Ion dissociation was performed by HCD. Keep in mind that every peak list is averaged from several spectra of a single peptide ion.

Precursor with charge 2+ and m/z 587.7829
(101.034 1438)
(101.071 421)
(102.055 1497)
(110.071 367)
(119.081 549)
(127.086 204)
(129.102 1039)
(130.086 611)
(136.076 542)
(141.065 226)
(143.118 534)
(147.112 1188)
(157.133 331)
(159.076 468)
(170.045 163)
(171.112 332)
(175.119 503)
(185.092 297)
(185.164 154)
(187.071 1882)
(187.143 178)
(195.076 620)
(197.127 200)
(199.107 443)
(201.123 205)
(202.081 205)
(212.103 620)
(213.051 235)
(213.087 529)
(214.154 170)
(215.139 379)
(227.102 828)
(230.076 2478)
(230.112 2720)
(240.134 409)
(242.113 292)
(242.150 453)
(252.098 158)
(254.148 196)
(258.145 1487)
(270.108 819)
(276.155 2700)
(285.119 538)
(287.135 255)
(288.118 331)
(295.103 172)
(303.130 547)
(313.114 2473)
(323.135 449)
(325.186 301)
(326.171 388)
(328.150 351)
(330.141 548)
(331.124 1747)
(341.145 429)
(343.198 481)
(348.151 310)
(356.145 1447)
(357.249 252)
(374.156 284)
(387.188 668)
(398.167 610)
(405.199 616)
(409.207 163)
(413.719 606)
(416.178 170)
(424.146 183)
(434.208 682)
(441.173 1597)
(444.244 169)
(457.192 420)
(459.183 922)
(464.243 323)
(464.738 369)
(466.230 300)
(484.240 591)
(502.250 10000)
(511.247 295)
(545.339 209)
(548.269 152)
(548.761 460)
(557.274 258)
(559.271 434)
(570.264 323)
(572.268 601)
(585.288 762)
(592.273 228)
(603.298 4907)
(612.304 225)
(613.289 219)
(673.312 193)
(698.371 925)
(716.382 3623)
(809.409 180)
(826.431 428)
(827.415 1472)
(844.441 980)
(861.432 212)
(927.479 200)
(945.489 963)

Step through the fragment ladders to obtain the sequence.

The precursor ion (m/z 587.7829, charge 2+) has a neutral mass of 1173.551 Da.

Beginning at water plus a proton (19.018), read the y ions from the C-terminus:
y1 147.112: +128.094 = K
y2 276.155: +129.043 = E
y3 405.199: +129.044 = E
y4 502.250: +97.051 = P
y5 603.298: +101.048 = T
y6 716.382: +113.084 = L/I
y7 844.441: +128.059 = Q
y8 945.489: +101.048 = T
Delta (MH+ - last y): 229.07 = possibly D + N

b ions, from the N-terminus, starting at a proton (1.007):
b1 101.034: +100.027 = G with the terminal +43.01
b2 230.076: +129.042 = E
b3 331.124: +101.048 = T
b4 459.183: +128.059 = Q
b5 572.268: +113.085 = L/I
b6 673.312: +101.044 = T

The peptide in the match is [Carbamyl]-GETQLTPEEK, at 1173.551 Da by calculation. The ladders do not distinguish L from I.

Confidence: very strong
Peak assignments: 147.112 y(1); 276.155 y(2); 405.199 y(3); 502.250 y(4); 603.298 y(5); 716.382 y(6); 844.441 y(7); 945.489 y(8); 101.034 b(1); 230.076 b(2); 331.124 b(3); 459.183 b(4); 572.268 b(5); 673.312 b(6); 129.102 y(1)-H2O; 130.086 y(1)-NH3; 258.145 y(2)-H2O; 387.188 y(3)-H2O; 484.240 y(4)-H2O; 585.288 y(5)-H2O; 698.371 y(6)-H2O; 826.431 y(7)-H2O; 827.415 y(7)-NH3; 413.719 y(7)-H2O 2+; 927.479 y(8)-H2O; 464.243 y(8)-H2O 2+; 464.738 y(8)-NH3 2+; 313.114 b(3)-H2O; 441.173 b(4)-H2O; 202.081 a(2); 303.130 a(3); 171.112 int TP-CO; 187.143 int LT-CO; 197.127 int LT-H2O; 199.107 int TP; 212.103 int TQ-H2O; 214.154 int QL-CO; 215.139 int LT; 227.102 int PE; 230.112 int TQ; 242.150 int QL; 325.186 int TQL-H2O; 328.150 int TPE; 343.198 int TQL; 356.145 int PEE; 444.244 int TQLT; 457.192 int TPEE; 101.071 Q immonium; 102.055 E immonium